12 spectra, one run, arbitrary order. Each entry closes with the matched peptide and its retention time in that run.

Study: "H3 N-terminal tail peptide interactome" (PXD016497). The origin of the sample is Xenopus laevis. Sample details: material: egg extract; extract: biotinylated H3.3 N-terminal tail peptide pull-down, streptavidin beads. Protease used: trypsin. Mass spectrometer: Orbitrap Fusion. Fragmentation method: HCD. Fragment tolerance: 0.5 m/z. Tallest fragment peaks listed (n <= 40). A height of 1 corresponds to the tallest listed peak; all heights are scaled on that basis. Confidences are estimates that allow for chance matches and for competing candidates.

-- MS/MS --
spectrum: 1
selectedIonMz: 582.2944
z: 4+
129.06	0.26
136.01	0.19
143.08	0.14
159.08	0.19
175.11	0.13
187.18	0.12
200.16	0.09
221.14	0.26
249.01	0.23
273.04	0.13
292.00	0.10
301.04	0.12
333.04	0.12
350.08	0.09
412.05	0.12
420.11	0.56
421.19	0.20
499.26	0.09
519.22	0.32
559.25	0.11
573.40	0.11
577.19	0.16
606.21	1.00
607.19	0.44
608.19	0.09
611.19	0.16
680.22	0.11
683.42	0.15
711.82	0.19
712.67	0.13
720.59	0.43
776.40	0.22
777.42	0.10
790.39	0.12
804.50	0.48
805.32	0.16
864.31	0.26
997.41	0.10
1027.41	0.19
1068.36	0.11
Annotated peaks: 175.11 -> y1 +R, 333.04 -> y3 +SA, 420.11 -> y4 +S, 519.22 -> y5 +V, 606.21 -> y6 +S, 776.40 -> y8 +GI, 249.01 -> b2 +TF, 412.05 -> b3 +Y, 611.19 -> b5 +KA, 573.40 -> b11^2, 683.42 -> b13^2 +YG, 711.82 -> b14^2 +G, 804.50 -> b16^2 +QG, 997.41 -> b20^2, 136.01 -> Imm-Y, 421.19 -> y4 iso1, 607.19 -> y6 iso1, 777.42 -> y8 iso1
Rank 1: TFYKAPSVHGGYGGQGISVSSAR (prob. 99%)
Recorded at 37.3 min

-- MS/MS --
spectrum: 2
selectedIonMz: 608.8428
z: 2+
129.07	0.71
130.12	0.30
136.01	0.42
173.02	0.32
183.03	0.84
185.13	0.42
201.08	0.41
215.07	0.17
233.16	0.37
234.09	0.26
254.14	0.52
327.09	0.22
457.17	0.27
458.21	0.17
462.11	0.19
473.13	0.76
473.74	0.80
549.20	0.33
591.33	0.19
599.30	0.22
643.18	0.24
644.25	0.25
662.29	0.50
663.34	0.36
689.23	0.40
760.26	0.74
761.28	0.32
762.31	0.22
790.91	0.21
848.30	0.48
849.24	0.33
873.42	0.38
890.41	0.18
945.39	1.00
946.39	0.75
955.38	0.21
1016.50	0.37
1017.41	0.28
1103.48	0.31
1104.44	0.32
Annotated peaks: 234.09 -> y2 +SK, 462.11 -> y4 +DL, 549.20 -> y5 +S, 662.29 -> y6 +L, 848.30 -> y8 +SV, 945.39 -> y9 +P, 473.13 -> y9^2, 1016.50 -> y10 +A, 1103.48 -> y11 +S, 201.08 -> b2 +IS, 129.07 -> y1-18, 644.25 -> y6-18, 183.03 -> b2-18, 254.14 -> b3-18, 173.02 -> a2, 955.38 -> a10, 849.24 -> y8 iso1, 946.39 -> y9 iso1, 1017.41 -> y10 iso1
Rank 1: ISAPSVLSDLSK (prob. 99%)
Recorded at 68.0 min

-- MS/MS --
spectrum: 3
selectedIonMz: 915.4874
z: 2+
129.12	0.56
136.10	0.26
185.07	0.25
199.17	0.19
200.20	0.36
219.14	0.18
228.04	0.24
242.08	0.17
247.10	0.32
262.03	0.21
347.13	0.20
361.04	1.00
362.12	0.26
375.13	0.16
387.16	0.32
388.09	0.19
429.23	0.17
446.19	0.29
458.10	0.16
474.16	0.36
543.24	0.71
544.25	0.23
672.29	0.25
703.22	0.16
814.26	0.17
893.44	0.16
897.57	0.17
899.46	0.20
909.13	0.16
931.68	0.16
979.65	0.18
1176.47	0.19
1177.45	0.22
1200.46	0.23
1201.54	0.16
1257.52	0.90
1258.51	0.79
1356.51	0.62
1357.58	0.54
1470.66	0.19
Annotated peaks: 347.13 -> y3 +SLK, 446.19 -> y4 +V, 543.24 -> y5 +P, 672.29 -> y6 +E, 899.46 -> y8 +VQ, 1200.46 -> y11 +GED, 1257.52 -> y12 +G, 1356.51 -> y13 +V, 247.10 -> b2 +VF, 361.04 -> b3 +N, 474.16 -> b4 +I, 129.12 -> y1-18, 242.08 -> y2-18, 429.23 -> y4-17, 219.14 -> a2, 362.12 -> b3 iso1, 544.25 -> y5 iso1, 1201.54 -> y11 iso1, 1258.51 -> y12 iso1, 1357.58 -> y13 iso1
Rank 1: VFNIVGGEDVQEPVSLK (prob. 99%)
Recorded at 82.4 min

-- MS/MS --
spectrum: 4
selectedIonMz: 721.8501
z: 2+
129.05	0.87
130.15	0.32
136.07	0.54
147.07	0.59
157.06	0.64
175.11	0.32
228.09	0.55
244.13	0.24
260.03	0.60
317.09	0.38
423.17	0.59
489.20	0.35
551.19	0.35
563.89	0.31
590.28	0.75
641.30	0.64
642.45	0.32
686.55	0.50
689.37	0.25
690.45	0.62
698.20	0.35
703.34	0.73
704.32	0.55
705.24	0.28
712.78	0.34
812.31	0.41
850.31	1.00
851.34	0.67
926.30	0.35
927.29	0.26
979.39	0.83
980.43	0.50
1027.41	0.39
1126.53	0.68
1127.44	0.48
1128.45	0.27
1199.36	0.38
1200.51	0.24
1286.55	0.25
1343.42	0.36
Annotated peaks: 147.07 -> y1 +K, 260.03 -> y2 +L, 423.17 -> y3 +Y, 551.19 -> y4 +Q, 698.20 -> y5 +F, 812.31 -> y6 +N, 926.30 -> y7 +N, 1027.41 -> y8 +T, 1199.36 -> y10 +GD, 1286.55 -> y11 +S, 1343.42 -> y12 +G, 157.06 -> b2 +VG, 244.13 -> b3 +S, 129.05 -> a2 or y1-18, 712.78 -> parent-18^2, 136.07 -> Imm-Y, 927.29 -> y7 iso1, 1200.51 -> y10 iso1
Rank 1: VGSGDTNNFQYLK (prob. 99%)
Recorded at 42.6 min

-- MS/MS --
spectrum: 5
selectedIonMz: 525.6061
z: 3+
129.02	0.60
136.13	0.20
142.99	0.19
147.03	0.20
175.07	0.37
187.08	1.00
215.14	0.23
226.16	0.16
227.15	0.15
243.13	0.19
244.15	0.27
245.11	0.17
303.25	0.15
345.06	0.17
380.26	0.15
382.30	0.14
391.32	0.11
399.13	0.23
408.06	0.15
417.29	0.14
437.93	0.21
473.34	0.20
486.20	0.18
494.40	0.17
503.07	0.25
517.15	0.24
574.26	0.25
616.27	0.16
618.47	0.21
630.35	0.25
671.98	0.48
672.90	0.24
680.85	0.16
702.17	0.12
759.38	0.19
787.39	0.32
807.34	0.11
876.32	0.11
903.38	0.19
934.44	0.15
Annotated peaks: 175.07 -> y1 +R, 303.25 -> y2 +K, 517.15 -> y4 +TI, 630.35 -> y5 +L, 759.38 -> y6 +E, 380.26 -> y6^2, 437.93 -> y7^2 +D, 680.85 -> y12^2, 215.14 -> b2 +TI, 671.98 -> y12-18^2, 187.08 -> a2, 473.34 -> y8^2 or b9^2
Rank 1: TIQDGDADELTIKR (prob. 99%)
Recorded at 32.5 min

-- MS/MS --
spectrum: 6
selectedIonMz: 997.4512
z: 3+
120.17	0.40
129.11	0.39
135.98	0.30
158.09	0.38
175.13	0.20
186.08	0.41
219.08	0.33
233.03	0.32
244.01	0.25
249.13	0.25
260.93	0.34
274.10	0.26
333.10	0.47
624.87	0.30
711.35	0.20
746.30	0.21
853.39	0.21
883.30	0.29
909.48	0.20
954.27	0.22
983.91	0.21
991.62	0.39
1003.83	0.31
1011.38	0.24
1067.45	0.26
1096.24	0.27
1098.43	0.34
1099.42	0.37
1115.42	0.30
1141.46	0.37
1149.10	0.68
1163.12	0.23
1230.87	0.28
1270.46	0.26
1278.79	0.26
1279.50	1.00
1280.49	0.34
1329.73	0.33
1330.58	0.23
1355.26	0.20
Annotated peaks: 175.13 -> y1 +R, 274.10 -> y2 +V, 746.30 -> y6, 883.30 -> y7 +H, 1011.38 -> y8 +Q, 1098.43 -> y9 +S, 1067.45 -> y18^2, 1149.10 -> y19^2 +Y, 1230.87 -> y20^2 +Y, 1279.50 -> y21^2 +P, 853.39 -> y21^3, 1329.73 -> y22^2 +T, 186.08 -> b2 +NA, 333.10 -> b3 +F, 158.09 -> a2, 1270.46 -> y21-17^2 or y21-18^2, 991.62 -> parent-18^3, 120.17 -> Imm-F, 135.98 -> Imm-Y
Rank 1: NAFTPYYSDDFTEDLLSQHDEEVVR (prob. 99%)
Recorded at 98.2 min

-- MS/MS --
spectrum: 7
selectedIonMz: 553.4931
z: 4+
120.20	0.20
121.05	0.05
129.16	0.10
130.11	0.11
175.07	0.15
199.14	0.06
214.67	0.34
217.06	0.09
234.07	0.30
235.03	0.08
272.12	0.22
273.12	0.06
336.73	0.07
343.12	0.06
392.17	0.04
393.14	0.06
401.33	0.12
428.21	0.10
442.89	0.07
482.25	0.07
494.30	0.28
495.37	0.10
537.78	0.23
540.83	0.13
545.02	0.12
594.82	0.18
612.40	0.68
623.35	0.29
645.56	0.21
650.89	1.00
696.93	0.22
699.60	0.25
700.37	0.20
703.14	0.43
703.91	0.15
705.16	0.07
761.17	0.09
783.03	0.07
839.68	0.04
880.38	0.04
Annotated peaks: 175.07 -> y1 +R, 272.12 -> y2 +P, 428.21 -> y3 +R, 214.67 -> y3^2, 336.73 -> y5^2 +ED, 494.30 -> y8^2 +GEE, 537.78 -> y9^2 +S, 594.82 -> y10^2 +N, 623.35 -> y11^2 +G, 783.03 -> y14^2 +GDF, 612.40 -> y16^3 +NR, 650.89 -> y17^3 +D, 699.60 -> y18^3 +F, 761.17 -> b14-18^2, 234.07 -> a2, 401.33 -> y6^2 or b7-18^2, 696.93 -> y12^2 or b13-18^2, 120.20 -> Imm-F
Rank 1: NFDNRGDFGNSGEEEDRPR (prob. 99%)
Recorded at 18.2 min

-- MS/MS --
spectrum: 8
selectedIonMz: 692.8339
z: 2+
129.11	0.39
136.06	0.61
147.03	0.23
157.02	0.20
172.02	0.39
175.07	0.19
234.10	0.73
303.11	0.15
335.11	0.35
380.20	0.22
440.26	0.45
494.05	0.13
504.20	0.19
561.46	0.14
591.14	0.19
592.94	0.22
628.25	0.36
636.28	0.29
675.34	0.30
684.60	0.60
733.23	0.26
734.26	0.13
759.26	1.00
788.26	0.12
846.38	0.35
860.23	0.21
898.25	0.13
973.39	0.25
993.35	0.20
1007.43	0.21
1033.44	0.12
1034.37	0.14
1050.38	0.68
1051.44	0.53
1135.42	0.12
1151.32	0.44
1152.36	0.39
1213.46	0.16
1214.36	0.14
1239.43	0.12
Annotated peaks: 147.03 -> y1 +K, 234.10 -> y2 +S, 733.23 -> y6, 846.38 -> y7 +I, 993.35 -> y8 +F, 1050.38 -> y9 +G, 1213.46 -> y10 +Y, 636.28 -> y11^2 +G, 172.02 -> b2 +NG, 335.11 -> b3 +Y, 1151.32 -> b10, 129.11 -> y1-18, 1033.44 -> y9-17, 684.60 -> parent-17^2, 136.06 -> Imm-Y, 734.26 -> y6 iso1, 1051.44 -> y9 iso1, 1152.36 -> b10 iso1, 1214.36 -> y10 iso1
Rank 1: NGYGFINRNDSK (prob. 99%)
Recorded at 18.2 min

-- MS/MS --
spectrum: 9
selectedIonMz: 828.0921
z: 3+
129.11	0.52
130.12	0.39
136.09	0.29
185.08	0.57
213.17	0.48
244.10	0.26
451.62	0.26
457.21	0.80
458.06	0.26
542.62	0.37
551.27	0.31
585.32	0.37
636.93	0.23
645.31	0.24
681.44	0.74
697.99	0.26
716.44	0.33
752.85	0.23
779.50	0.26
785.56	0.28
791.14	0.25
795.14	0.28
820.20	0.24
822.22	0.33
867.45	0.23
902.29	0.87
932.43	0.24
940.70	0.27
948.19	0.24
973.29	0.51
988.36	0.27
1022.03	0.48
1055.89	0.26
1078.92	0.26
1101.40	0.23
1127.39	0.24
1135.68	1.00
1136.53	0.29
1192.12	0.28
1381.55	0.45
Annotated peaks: 457.21 -> y4, 585.32 -> y5 +K, 716.44 -> y6 +M, 902.29 -> y8 +GE, 451.62 -> y8^2, 973.29 -> y9 +A, 1101.40 -> y10 +Q, 551.27 -> y10^2, 681.44 -> y17^3, 1078.92 -> y18^2 +D, 1192.12 -> y20^2 +LI, 795.14 -> y20^3, 213.17 -> b2 +VL, 988.36 -> b8, 1381.55 -> b11 +FMD, 791.14 -> b13^2 +QA, 779.50 -> b20^3, 129.11 -> y1-18, 185.08 -> a2, 1135.68 -> y19^2 or b9, 822.22 -> parent-18^3, 136.09 -> Imm-Y, 458.06 -> y4 iso1
Rank 1: VLIDVREYFMDQAGEMKPGRK (prob. 99%)
Recorded at 69.9 min

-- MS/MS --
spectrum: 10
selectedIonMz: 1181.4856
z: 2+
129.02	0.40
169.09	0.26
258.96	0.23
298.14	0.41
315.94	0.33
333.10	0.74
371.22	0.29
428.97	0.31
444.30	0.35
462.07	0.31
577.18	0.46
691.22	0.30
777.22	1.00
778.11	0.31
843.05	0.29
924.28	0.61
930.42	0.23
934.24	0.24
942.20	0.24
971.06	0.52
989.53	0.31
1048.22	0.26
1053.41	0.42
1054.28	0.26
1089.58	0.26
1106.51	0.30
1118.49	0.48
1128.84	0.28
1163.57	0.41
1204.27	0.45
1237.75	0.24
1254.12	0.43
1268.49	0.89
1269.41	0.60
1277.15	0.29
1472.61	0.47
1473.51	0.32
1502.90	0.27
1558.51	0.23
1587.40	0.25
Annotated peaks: 333.10 -> y2 +WK, 462.07 -> y3 +E, 577.18 -> y4 +D, 777.22 -> y6 +SL, 924.28 -> y7 +M[Oxidation], 1053.41 -> y8 +E, 1268.49 -> y10 +SQ, 1472.61 -> y12 +GF, 1587.40 -> y13 +D, 315.94 -> b3 +VSE, 129.02 -> y1-18, 843.05 -> y14-18^2, 169.09 -> b2-18, 298.14 -> b3-18, 930.42 -> b9-17, 778.11 -> y6 iso1, 1054.28 -> y8 iso1, 1269.41 -> y10 iso1, 1473.51 -> y12 iso1
Rank 1: VSEETNDDGFSQEM[Oxidation]SLDEWK (prob. 99%)
Recorded at 70.2 min

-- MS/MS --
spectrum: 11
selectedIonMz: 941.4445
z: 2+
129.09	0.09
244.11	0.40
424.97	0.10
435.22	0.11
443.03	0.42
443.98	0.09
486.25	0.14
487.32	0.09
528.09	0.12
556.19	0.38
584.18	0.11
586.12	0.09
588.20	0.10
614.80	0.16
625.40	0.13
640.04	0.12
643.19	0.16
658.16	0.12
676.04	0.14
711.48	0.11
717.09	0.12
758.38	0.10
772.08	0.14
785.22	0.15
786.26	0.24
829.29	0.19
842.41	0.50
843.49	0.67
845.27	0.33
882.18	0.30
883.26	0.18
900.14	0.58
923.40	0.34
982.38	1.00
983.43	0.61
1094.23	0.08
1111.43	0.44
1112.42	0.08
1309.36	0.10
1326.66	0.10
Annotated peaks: 244.11 -> y2 +PK, 486.25 -> y4 +NQ, 786.26 -> y7 +GQD, 982.38 -> y9 +PV, 1111.43 -> y10 +E, 1326.66 -> y12 +SK, 443.03 -> b4, 643.19 -> b6 +LS, 129.09 -> y1-18, 584.18 -> y5-17, 1094.23 -> y10-17, 711.48 -> y13-18^2, 424.97 -> b4-18, 528.09 -> a5, 556.19 -> b5 or y10^2, 443.98 -> b4 iso1, 983.43 -> y9 iso1, 1112.42 -> y10 iso1
Rank 1: [Gln->pyro-Glu]-QESDLSKEPVGQDNQPK (prob. 99%)
Recorded at 30.9 min

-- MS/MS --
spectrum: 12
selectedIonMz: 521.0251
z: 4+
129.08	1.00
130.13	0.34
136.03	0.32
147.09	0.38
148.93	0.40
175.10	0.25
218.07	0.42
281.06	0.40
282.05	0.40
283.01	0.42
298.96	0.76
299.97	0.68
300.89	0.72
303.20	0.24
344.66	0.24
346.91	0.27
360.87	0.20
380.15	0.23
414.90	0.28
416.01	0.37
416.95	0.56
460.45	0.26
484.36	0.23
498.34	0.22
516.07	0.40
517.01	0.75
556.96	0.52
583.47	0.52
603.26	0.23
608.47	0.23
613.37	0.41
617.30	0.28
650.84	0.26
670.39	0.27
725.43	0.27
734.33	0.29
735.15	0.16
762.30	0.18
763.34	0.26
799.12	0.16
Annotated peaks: 147.09 -> y1 +K, 218.07 -> y2 +A, 346.91 -> y3 +E, 303.20 -> y5^2 +EE, 556.96 -> y9^2, 613.37 -> y10^2 +I, 799.12 -> y13^2 +EEL, 129.08 -> y1-18 or b2^2, 725.43 -> y12-18^2 or b6-18, 734.33 -> y6 or y12^2
Rank 1: QKEVEELIKLHEEEEAK (prob. 99%)
Recorded at 35.0 min